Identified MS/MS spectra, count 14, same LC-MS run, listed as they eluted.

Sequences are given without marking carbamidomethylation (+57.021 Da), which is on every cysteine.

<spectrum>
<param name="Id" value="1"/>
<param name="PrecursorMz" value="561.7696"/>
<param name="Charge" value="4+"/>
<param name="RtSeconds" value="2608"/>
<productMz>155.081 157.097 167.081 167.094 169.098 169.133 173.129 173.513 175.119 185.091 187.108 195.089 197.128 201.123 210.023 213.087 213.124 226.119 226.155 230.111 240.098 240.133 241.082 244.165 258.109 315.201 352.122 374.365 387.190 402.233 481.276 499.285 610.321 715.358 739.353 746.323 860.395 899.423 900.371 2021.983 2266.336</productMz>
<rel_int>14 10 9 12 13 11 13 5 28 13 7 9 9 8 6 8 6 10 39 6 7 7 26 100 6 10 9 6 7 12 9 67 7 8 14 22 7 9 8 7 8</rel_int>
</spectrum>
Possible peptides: {"KEEEETPKAESTEQEPSAPK": 0.90}
Monoisotopic mass: 2243.0441 Da
Share of listed intensity explained: 57%
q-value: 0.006
Observed mass: 2243.049 Da
Fragment matches: internal AP (169.098), b3-18^2 (185.091), y2-18 (226.155), internal EQ-28 (230.111), internal EQ-18 (240.098), b2-18 (240.133), y2 (244.165), internal EQ (258.109), y3 (315.201), b3 (387.190), y4 (402.233), y5-18 (481.276), y5 (499.285), y6-18 (610.321), y7-17 (739.353), b6 (746.323)

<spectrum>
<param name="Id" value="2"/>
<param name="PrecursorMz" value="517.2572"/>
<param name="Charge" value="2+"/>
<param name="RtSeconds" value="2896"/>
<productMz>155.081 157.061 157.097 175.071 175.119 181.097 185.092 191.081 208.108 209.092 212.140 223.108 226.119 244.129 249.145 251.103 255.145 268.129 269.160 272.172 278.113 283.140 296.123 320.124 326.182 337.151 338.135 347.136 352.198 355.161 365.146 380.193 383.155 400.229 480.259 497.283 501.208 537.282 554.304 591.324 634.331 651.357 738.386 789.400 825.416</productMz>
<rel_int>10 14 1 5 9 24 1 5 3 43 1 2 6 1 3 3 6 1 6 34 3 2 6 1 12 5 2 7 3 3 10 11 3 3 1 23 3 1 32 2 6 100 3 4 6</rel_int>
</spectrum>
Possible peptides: {"(pyro)-QPSSPGPQPR": 0.99}
Monoisotopic mass: 1032.4989 Da
Share of listed intensity explained: 90%
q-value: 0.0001
Observed mass: 1032.500 Da
Fragment matches: internal PG (155.081), internal SS-18 (157.061), internal PS-28 (157.097), internal SS (175.071), y1 (175.119), a2 (181.097), internal PS (185.092), b2-18 (191.081), b2 (209.092), internal PQ (226.119), y2-17 (255.145), a3 (268.129), y2 (272.172), b3-18 (278.113), internal GPQ (283.140), b3 (296.123), y6^2 (326.182), a4 (355.161), b4-18 (365.146), internal PGPQ (380.193), b4 (383.155), y3 (400.229), y4-17 (480.259), y4 (497.283), y5-17 (537.282), y5 (554.304), y6-17 (634.331), y6 (651.357), y7 (738.386), y8 (825.416)

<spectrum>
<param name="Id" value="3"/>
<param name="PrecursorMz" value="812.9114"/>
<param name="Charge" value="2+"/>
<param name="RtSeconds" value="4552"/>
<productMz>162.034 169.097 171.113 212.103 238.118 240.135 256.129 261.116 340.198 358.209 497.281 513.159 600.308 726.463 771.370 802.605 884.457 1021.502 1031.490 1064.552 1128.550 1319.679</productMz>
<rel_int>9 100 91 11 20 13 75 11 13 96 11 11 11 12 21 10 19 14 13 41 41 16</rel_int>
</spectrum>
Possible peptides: {"GIAPASPM(ox)LGNAGNPNK": 0.90}
Monoisotopic mass: 1623.8039 Da
Share of listed intensity explained: 87%
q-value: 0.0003
Observed mass: 1623.808 Da
Fragment matches: internal AP (169.097), b2 (171.113), internal NP (212.103), internal PAS-18 (238.118), internal APA (240.135), internal PAS (256.129), y3-18 (340.198), y3 (358.209), b6 (497.281), y6 (600.308), y8 (771.370), y9 (884.457), y10 (1031.490), y11-64 (1064.552), y11 (1128.550)

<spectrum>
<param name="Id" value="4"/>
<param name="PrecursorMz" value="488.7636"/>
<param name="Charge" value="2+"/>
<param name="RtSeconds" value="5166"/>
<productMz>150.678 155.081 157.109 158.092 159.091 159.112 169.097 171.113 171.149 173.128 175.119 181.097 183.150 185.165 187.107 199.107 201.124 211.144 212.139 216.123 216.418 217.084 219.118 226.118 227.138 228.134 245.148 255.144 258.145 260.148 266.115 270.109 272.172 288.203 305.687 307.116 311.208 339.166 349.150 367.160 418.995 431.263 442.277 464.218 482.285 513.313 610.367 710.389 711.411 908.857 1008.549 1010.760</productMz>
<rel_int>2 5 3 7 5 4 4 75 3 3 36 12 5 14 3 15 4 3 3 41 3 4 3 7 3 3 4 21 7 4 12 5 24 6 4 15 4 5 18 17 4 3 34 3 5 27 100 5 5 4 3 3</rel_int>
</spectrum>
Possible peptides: {"(pyro)-QGPTPAGLPR": 0.99}
Monoisotopic mass: 975.5138 Da
Share of listed intensity explained: 72%
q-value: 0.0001
Observed mass: 975.513 Da
Fragment matches: internal GP (155.081), y1-18 (157.109), y1-17 (158.092), internal PA (169.097), internal GL (171.113), y1 (175.119), internal PT-18 (181.097), internal LP-28 (183.150), internal PT (199.107), internal LP (211.144), internal PAG (226.118), y2-17 (255.144), b3 (266.115), y2 (272.172), y6^2 (305.687), a4 (339.166), b4-18 (349.150), b4 (367.160), y4 (442.277), b5 (464.218), y5 (513.313), y6 (610.367), y7 (711.411)

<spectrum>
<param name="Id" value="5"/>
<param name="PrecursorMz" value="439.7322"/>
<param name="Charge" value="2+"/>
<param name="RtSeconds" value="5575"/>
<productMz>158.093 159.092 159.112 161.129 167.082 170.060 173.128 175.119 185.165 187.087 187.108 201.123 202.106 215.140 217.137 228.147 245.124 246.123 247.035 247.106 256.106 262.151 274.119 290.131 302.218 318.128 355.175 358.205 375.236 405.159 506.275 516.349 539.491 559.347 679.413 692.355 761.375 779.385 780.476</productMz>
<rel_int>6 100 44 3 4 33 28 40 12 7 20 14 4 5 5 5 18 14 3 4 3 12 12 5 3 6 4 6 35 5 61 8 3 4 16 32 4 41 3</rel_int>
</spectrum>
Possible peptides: {"VSWMISR": 0.99}
Monoisotopic mass: 877.4480 Da
Share of listed intensity explained: 81%
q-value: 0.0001
Observed mass: 877.450 Da
Fragment matches: y1-17 (158.093), immonium W (159.092), a2 (159.112), internal IS-28 (173.128), y1 (175.119), b2 (187.108), internal IS (201.123), y2-17 (245.124), internal SW-28 (246.123), internal SW-18 (256.106), y2 (262.151), internal SW (274.119), internal WM-28 (290.131), internal WM (318.128), b3-18 (355.175), y3-17 (358.205), y3 (375.236), internal SWM (405.159), y4 (506.275), y5 (692.355), y6-18 (761.375), y6 (779.385)

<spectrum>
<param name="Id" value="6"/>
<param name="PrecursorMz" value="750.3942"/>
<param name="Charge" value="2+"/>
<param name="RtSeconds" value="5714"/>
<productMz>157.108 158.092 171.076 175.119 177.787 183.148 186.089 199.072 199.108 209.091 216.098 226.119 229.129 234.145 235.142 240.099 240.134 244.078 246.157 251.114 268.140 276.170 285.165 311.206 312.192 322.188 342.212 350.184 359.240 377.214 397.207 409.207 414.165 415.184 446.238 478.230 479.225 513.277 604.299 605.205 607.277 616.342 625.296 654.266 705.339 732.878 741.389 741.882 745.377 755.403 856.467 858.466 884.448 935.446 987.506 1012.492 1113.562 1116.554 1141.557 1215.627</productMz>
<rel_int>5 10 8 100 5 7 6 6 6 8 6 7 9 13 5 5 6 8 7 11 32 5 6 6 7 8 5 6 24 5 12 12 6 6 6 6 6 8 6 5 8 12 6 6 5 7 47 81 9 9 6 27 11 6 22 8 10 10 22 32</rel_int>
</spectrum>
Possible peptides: {"QRVEELEQELAR": 0.99}
Monoisotopic mass: 1498.7740 Da
Share of listed intensity explained: 66%
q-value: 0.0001
Observed mass: 1498.774 Da
Fragment matches: y1-18 (157.108), y1-17 (158.092), y1 (175.119), y2-17 (229.129), y2 (246.157), b2-17 (268.140), b2 (285.165), y3-17 (342.212), y3 (359.240), b4 (513.277), y5 (616.342), b5-17 (625.296), parent-18^2 (741.389), parent-17^2 (741.882), y6 (745.377), b6 (755.403), y7 (858.466), b7 (884.448), y8 (987.506), b8 (1012.492), y9 (1116.554), b9 (1141.557), y10 (1215.627)

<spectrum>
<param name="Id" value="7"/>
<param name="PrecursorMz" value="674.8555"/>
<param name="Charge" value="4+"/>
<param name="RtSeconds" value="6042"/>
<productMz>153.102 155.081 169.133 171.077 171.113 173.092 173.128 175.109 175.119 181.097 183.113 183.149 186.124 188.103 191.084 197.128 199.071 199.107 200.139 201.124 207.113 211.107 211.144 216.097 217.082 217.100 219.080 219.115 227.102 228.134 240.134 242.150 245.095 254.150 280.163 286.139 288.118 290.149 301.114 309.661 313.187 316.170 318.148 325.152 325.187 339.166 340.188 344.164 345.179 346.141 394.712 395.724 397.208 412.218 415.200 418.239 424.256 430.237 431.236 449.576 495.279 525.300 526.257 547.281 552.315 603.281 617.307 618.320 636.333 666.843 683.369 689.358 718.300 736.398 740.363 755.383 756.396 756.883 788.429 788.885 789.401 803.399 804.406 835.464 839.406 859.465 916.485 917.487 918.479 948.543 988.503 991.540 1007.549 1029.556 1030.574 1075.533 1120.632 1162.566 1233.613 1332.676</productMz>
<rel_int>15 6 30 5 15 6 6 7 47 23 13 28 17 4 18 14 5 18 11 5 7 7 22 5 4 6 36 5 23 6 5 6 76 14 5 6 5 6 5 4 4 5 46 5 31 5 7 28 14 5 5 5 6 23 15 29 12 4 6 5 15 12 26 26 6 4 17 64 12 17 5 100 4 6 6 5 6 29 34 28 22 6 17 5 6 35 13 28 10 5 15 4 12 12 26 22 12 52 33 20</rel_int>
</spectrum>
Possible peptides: {"LPEGKPVQVATPM(ox)VASSEAVAAEKDR": 0.99}
Monoisotopic mass: 2695.3851 Da
Share of listed intensity explained: 75%
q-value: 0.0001
Observed mass: 2695.393 Da
Fragment matches: internal AT-18 (155.081), internal PV-28 (169.133), internal VA (171.113), internal AT (173.092), y1 (175.119), internal TP-18 (181.097), a2 (183.149), internal GK (186.124), internal PV (197.128), internal SE-18 (199.071), internal TP (199.107), internal VQ-28 (200.139), b2 (211.144), internal SE (217.082), internal PM(ox)-28 (217.100), internal PE (227.102), internal VQ (228.134), internal AVA (242.150), internal PM(ox) (245.095), b5-18^2 (254.150), internal SEA (288.118), y2 (290.149), y5^2 (309.661), internal AVAA (313.187), internal M(ox)VA (318.148), internal PVQ (325.187), b3 (340.188), internal PM(ox)V (344.164), y6^2 (345.179), internal TPM(ox) (346.141), y7^2 (394.712), b4 (397.208), internal PEGK (412.218), internal PM(ox)VA (415.200), y3 (418.239), internal PVQV (424.256), y8^2 (430.237), b5 (525.300), y15^3 (526.257), y4 (547.281), b11-17^2 (552.315), y12^2 (617.307), y5 (618.320), y13^2 (666.843), y6 (689.358), y14^2 (740.363), y15-64^2 (756.883), y7 (788.429), y15^2 (788.885), y16^2 (839.406), y8 (859.465), b9 (948.543), y9 (988.503), y10 (1075.533), b11 (1120.632), y11 (1162.566), y12 (1233.613), y13 (1332.676)

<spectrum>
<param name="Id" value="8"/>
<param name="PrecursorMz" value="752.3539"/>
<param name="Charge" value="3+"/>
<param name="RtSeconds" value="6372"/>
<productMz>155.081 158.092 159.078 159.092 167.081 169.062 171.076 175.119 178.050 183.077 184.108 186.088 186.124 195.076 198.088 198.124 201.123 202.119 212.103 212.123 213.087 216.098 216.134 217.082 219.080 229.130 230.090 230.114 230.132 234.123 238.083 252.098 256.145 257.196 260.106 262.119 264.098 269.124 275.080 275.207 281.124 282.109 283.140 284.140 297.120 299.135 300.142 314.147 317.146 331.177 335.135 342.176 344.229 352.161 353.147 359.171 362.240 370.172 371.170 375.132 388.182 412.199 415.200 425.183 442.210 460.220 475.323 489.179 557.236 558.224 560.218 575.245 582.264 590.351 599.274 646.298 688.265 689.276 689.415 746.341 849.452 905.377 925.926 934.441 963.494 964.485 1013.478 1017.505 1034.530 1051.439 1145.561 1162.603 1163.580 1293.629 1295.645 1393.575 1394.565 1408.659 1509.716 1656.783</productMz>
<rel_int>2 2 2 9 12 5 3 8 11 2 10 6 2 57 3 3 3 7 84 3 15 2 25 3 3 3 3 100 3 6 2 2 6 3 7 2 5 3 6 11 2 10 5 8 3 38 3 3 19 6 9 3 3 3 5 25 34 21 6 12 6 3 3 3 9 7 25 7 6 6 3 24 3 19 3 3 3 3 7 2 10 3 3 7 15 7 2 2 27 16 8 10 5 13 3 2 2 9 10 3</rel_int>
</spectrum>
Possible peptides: {"TQSAPNFTDMQANCVDISKK": 0.99}
Monoisotopic mass: 2254.0358 Da
Share of listed intensity explained: 69%
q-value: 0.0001
Observed mass: 2254.040 Da
Fragment matches: internal AN-28 (158.092), internal SA (159.078), internal AN (186.088), internal QS-18 (198.088), internal SK-18 (198.124), internal IS (201.123), a2 (202.119), b2-18 (212.103), b2-17 (213.087), internal QS (216.098), internal SK (216.134), internal TD (217.082), b2 (230.114), internal NF-28 (234.123), y2-18 (257.196), internal MQ (260.106), internal NF (262.119), internal NC (275.080), y2 (275.207), internal APN (283.140), b3-18 (299.135), internal QAN (314.147), b3 (317.146), y3-18 (344.229), internal PNF (359.171), y3 (362.240), b4-18 (370.172), internal DMQ (375.132), b4 (388.182), internal PNFT (460.220), y4 (475.323), internal NCVD (489.179), internal PNFTD (575.245), y5 (590.351), b6 (599.274), y6 (689.415), b7 (746.341), y7 (849.452), y16-17^2 (925.926), y16^2 (934.441), y8 (963.494), y18^2 (1013.478), y9-17 (1017.505), y9 (1034.530), y10-17 (1145.561), y10 (1162.603), y11 (1293.629), y12 (1408.659), y13 (1509.716), y14 (1656.783)

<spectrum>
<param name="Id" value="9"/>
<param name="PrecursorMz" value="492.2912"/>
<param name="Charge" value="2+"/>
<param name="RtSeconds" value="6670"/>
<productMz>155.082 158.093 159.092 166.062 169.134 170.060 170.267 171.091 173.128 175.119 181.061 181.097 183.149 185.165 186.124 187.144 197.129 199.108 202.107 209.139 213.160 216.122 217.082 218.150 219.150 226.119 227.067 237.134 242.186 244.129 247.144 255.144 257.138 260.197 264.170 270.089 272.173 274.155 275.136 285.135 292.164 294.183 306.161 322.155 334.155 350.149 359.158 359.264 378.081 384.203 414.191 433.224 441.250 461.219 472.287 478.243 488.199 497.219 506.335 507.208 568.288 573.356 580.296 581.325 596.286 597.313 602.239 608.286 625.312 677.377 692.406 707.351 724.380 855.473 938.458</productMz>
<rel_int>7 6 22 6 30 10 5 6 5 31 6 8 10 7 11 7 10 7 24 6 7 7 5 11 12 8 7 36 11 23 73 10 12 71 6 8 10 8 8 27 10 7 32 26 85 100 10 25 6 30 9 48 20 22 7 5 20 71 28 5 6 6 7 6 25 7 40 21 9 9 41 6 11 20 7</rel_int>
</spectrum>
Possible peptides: {"KYWFVLK": 0.99}
Monoisotopic mass: 982.5640 Da
Share of listed intensity explained: 35%
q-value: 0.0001
Observed mass: 982.568 Da
Fragment matches: immonium W (159.092), y2-18 (242.186), y2 (260.197), a2 (264.170), b2-18 (274.155), b2-17 (275.136), b2 (292.164), y3 (359.264), internal WFV (433.224), b3-17 (461.219), b3 (478.243), internal YWF (497.219), y4 (506.335), internal YWFV (596.286), a4 (597.313), b4-17 (608.286), b4 (625.312), y5 (692.406), b5-17 (707.351), b5 (724.380), y6 (855.473)

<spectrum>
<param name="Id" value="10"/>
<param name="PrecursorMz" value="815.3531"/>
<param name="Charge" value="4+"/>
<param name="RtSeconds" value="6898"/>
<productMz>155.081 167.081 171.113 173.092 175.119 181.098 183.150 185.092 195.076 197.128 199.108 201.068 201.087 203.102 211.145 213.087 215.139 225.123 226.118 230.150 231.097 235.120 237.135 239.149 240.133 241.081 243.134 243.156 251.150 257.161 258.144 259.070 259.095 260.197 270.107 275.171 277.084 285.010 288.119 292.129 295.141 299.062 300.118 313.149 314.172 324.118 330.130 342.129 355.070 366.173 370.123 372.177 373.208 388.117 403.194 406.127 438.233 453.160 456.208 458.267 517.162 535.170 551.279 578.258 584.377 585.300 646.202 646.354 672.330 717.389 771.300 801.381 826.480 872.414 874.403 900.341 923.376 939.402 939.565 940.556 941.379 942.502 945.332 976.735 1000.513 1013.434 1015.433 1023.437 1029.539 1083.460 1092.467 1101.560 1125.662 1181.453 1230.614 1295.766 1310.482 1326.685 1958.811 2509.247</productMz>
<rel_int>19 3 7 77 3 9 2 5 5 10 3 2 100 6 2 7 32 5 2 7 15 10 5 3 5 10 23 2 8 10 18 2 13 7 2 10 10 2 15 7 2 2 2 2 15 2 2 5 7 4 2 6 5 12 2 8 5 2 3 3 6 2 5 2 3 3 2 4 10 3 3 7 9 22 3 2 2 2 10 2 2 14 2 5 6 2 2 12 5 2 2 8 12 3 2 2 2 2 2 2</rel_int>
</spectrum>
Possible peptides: {"AELEEM(ox)EEVHPSDEEEEETKAESFYQK": 0.99}
Monoisotopic mass: 3257.3718 Da
Share of listed intensity explained: 47%
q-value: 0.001
Observed mass: 3257.383 Da
Fragment matches: a2 (173.092), b2 (201.087), y2-18 (257.161), y2-17 (258.144), internal AES-18 (270.107), y2 (275.171), internal AES (288.119), internal PSD (300.118), b3 (314.172), internal ELE (372.177), internal EEM(ox)-18 (388.117), internal EEM(ox) (406.127), y3 (438.233), internal EEM(ox)E (535.170), y9^2 (551.279), y4 (585.300), y5 (672.330), y6 (801.381), y7 (872.414), y23^3 (939.402), b16-18^2 (941.379), y8 (1000.513), y17^2 (1023.437), y18-17^2 (1083.460), y9 (1101.560), y10 (1230.614)

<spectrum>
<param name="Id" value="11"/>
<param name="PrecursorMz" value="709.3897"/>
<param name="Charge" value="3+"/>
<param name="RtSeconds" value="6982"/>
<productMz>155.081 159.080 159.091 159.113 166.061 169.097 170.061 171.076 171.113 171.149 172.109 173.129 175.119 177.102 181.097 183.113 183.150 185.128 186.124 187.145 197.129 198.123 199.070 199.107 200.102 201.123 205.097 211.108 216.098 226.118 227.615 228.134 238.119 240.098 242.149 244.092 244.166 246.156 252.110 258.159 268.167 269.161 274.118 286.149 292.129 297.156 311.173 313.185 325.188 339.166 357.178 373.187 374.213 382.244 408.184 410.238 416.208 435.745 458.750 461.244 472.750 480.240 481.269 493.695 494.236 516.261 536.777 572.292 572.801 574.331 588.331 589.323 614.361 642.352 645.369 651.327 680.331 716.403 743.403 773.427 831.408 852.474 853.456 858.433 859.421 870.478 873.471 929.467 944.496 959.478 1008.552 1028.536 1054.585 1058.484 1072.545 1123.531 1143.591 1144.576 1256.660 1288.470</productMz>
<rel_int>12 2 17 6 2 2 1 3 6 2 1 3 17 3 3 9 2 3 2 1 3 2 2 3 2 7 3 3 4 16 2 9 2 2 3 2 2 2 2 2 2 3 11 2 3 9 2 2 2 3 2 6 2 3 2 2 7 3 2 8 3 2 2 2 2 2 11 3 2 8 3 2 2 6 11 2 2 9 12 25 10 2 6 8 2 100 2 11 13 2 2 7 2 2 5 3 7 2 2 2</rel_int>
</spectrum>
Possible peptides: {"LSLHHNELQALPGAALSQAR": 0.99}
Monoisotopic mass: 2125.1392 Da
Share of listed intensity explained: 63%
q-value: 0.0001
Observed mass: 2125.147 Da
Fragment matches: internal PG (155.081), internal QA-28 (172.109), a2 (173.129), y1 (175.119), b2-18 (183.113), internal AL (185.128), internal QA (200.102), b2 (201.123), internal SQ (216.098), internal PGA (226.118), internal LQ (242.149), internal NE (244.092), y2 (246.156), internal HN (252.110), internal LPG (268.167), internal PGAA (297.156), internal LQA (313.185), internal NEL-18 (339.166), internal NEL (357.178), y3 (374.213), internal QALP (410.238), b7^2 (416.208), y9^2 (435.745), y4 (461.244), b8^2 (472.750), internal HNEL (494.236), b9^2 (536.777), b10^2 (572.292), y5 (574.331), b5 (588.331), y6 (645.369), y7 (716.403), y8 (773.427), b7 (831.408), y9-18 (852.474), y9-17 (853.456), y9 (870.478), b8 (944.496), y11 (1054.585), b9 (1072.545), b10 (1143.591), b11 (1256.660)

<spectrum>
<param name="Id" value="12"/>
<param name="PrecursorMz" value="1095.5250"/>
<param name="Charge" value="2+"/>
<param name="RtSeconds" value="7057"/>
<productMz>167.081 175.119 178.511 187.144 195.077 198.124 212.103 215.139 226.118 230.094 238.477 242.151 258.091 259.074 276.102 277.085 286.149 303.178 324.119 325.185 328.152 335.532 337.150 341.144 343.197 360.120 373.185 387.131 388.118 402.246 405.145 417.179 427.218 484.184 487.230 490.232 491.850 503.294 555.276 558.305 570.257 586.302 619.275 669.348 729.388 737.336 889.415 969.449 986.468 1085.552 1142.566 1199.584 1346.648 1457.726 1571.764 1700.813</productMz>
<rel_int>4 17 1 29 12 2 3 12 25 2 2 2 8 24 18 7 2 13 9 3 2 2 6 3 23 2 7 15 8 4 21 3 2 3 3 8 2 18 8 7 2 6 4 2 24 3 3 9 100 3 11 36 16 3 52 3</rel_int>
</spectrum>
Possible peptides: {"TIQM(ox)EPQFGGVPCPETVQR": 0.99}
Monoisotopic mass: 2189.0245 Da
Share of listed intensity explained: 87%
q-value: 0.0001
Observed mass: 2189.035 Da
Fragment matches: y1 (175.119), a2 (187.144), internal PQ-28 (198.124), b2 (215.139), internal PQ (226.118), internal PC-28 (230.094), internal IQ (242.151), internal PC (258.091), internal M(ox)E-18 (259.074), internal QM(ox) (276.102), internal M(ox)E (277.085), y2-17 (286.149), y2 (303.178), b3-18 (325.185), internal PET (328.152), b3 (343.197), internal PQF (373.185), internal CPE (387.131), y3 (402.246), internal QM(ox)E (405.145), internal PETV (427.218), internal PCPE (484.184), internal PQFGG (487.230), b4 (490.232), y4 (503.294), b5-64 (555.276), internal PQFGGV (586.302), b5 (619.275), y6 (729.388), y7 (889.415), y8-17 (969.449), y8 (986.468), y10 (1142.566), y11 (1199.584), y12 (1346.648), y14 (1571.764), y15 (1700.813)

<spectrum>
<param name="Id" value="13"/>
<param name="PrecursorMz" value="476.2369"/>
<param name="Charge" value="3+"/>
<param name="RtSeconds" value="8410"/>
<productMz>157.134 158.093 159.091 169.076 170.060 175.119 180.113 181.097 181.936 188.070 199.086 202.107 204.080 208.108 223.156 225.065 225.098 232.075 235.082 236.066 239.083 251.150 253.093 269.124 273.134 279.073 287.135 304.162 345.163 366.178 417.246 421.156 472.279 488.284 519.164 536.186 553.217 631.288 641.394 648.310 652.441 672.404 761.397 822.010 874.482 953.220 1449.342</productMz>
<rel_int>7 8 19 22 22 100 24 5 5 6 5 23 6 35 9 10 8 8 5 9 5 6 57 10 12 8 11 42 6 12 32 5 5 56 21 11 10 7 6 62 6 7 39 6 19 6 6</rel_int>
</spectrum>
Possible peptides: {"NWDHILCAIER": 0.99}
Monoisotopic mass: 1425.6823 Da
Share of listed intensity explained: 66%
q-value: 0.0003
Observed mass: 1425.689 Da
Fragment matches: y1-17 (158.093), immonium W (159.091), y1 (175.119), internal CA-28 (204.080), internal HI-28 (223.156), internal DH-28 (225.098), internal CA (232.075), internal HI (251.150), internal DH (253.093), a2 (273.134), y2-17 (287.135), y2 (304.162), internal DHI (366.178), y3 (417.246), y4 (488.284), b4-17 (536.186), b4 (553.217), y5-17 (631.288), y5 (648.310), y6 (761.397), y7 (874.482)

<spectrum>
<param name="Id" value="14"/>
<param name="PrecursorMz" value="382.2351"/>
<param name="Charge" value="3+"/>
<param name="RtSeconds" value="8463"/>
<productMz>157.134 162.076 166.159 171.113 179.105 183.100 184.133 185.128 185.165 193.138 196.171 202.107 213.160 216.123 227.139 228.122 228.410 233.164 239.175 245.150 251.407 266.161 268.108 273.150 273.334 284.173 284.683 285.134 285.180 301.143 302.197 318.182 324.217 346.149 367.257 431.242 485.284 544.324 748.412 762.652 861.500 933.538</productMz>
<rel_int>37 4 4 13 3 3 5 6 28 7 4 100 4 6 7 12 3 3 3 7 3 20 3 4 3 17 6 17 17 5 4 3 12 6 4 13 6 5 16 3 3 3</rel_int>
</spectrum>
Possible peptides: {"IVALGFIFHK": 0.99}
Monoisotopic mass: 1143.6805 Da
Share of listed intensity explained: 27%
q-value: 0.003
Observed mass: 1143.683 Da
Fragment matches: a2 (185.165), b2 (213.160), y3^2 (216.123), y2-18 (266.161), y2 (284.173), internal LGF (318.182), y3 (431.242), y4 (544.324), y6 (748.412), y7 (861.500)

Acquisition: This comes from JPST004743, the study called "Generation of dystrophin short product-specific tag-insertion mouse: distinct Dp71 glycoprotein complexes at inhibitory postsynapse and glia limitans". organism=Mus musculus. The study built a mouse with a hemagglutinin (HA) tag inserted specifically into the short dystrophin product Dp71, to follow native Dp71 expression in the brain. Anti-HA pull-downs were used to find Dp71 binding partners in synaptic and glial complexes. The one run deposited comes from the tag-insertion (transgenic) mouse. Anti-HA immunoprecipitation of Dp71 complexes from adult mouse brain tissue; LC-MS/MS on a Q Exactive. The protease used was trypsin. MS instrument: Q Exactive | fragmentation: HCD.